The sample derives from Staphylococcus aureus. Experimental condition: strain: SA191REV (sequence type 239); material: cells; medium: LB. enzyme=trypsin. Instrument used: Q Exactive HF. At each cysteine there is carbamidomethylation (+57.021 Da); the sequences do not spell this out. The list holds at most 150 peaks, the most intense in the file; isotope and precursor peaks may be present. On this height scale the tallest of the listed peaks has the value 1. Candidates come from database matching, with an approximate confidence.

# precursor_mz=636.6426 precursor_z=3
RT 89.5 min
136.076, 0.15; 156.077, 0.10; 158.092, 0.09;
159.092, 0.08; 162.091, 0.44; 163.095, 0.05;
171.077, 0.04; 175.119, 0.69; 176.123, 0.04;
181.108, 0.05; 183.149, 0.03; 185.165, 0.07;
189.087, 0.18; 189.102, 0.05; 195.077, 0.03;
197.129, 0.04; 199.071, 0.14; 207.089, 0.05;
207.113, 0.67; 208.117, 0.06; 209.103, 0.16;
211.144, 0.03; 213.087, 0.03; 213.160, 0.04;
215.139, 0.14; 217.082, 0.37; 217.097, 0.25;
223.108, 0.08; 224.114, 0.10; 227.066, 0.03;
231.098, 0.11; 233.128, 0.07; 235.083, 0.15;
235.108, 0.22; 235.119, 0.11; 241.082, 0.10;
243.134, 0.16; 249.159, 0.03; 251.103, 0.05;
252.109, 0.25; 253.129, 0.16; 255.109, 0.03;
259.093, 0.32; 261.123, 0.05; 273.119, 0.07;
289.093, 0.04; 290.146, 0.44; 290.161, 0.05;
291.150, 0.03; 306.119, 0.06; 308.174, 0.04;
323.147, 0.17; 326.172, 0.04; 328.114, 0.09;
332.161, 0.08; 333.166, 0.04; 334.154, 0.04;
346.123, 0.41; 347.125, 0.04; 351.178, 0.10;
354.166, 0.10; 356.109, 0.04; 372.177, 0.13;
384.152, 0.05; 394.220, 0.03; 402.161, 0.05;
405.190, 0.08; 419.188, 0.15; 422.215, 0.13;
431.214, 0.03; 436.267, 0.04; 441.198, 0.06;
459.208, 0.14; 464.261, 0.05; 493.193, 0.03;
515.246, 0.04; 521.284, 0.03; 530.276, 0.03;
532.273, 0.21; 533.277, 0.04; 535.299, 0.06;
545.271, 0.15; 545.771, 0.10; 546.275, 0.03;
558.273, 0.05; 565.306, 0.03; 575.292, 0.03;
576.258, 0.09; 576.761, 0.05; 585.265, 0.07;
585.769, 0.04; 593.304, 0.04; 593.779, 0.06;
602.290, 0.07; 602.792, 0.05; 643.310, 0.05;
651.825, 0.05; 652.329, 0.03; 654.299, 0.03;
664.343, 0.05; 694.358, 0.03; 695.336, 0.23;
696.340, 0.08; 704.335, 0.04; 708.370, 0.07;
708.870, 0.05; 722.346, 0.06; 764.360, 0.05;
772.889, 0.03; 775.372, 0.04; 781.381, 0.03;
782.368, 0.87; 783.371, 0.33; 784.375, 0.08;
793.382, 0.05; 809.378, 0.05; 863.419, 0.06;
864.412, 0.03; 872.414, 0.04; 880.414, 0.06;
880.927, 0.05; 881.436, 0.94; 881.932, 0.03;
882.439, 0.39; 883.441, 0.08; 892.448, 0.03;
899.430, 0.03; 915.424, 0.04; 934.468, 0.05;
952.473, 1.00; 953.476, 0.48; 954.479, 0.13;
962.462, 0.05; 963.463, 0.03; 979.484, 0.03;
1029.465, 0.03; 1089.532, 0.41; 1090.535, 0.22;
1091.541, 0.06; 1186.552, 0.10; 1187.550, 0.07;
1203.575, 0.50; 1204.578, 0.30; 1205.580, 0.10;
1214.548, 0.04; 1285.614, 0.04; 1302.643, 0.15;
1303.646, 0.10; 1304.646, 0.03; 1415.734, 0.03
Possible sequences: {"FSEELVNHAVSYLEDR": 0.99}
Mods: none | Calculated mass: 1906.9061 Da | Explained intensity: 80% | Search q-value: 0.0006 | Order not shown by the fragments: none
Ions assigned:
- imm(Y), 136.08
- y1-NH3, 158.09
- y1, 175.12
- y1 13C, 176.12
- int. HA-CO, 181.11
- int. LV-CO, 185.17
- int. SE-CO, 189.09
- int. SE-H2O, 199.07
- a2, 207.11
- a2 13C, 208.12
- int. HA, 209.10
- int. LV, 213.16
- int. EL-CO, 215.14
- int. SE, 217.08
- b2-H2O, 217.10
- int. SY-CO, 223.11
- int. NH-CO, 224.11
- int. EE-CO, 231.10
- b2, 235.11
- int. EE-H2O, 241.08
- int. EL, 243.13
- int. SY, 251.10
- int. NH, 252.11
- int. EE, 259.09
- y2-NH3, 273.12
- y2, 290.15
- y2 13C, 291.15
- int. HAV, 308.17
- int. NHA, 323.15
- int. SEE-H2O, 328.11
- int. SEE, 346.12
- int. SEE 13C, 347.13
- int. VNH, 351.18
- int. EEL-H2O, 354.17
- int. EEL, 372.18
- y3-NH3, 402.16
- y3, 419.19
- int. VNHA, 422.22
- int. SEEL, 459.21
- int. LVNH, 464.26
- b4, 493.19
- y4-NH3, 515.25
- y4, 532.27
- y4 13C, 533.28
- y9^2+, 545.27
- y9^2+ 13C, 545.77
- y9^2+ 13C2, 546.28
- y10-NH3^2+, 593.78
- y10^2+, 602.29
- y10^2+ 13C, 602.79
- y11-NH3^2+, 643.31
- y11^2+, 651.83
- y11^2+ 13C, 652.33
- y5, 695.34
- y5 13C, 696.34
- y12^2+, 708.37
- y12^2+ 13C, 708.87
- y6-H2O, 764.36
- y13^2+, 772.89
- y6, 782.37
- y6 13C, 783.37
- y6 13C2, 784.38
- y7-H2O, 863.42
- y15-NH3^2+, 872.41
- y15^2+, 880.93
- y7, 881.44
- y7 13C, 882.44
- y7 13C2, 883.44
- y8-H2O, 934.47
- y8, 952.47
- y8 13C, 953.48
- y8 13C2, 954.48
- y9, 1089.53
- y9 13C, 1090.54
- y9 13C2, 1091.54
- y10-NH3, 1186.55
- y10-NH3 13C, 1187.55
- y10, 1203.58
- y10 13C, 1204.58
- y10 13C2, 1205.58
- y11-NH3, 1285.61
- y11, 1302.64
- y11 13C, 1303.65
- y11 13C2, 1304.65
- y12, 1415.73